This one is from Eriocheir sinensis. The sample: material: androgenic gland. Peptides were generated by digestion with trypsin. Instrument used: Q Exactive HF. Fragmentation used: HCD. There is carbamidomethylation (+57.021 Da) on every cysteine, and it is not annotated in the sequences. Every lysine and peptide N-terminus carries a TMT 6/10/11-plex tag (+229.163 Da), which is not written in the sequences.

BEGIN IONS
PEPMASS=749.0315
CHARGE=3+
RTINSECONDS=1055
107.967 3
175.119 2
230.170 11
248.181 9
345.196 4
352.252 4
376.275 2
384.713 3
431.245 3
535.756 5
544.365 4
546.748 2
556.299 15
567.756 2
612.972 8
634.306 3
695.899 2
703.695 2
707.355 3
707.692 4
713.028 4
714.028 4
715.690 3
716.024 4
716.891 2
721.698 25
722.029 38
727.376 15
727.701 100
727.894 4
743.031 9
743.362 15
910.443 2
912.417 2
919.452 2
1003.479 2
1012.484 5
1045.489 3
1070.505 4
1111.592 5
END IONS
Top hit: unassigned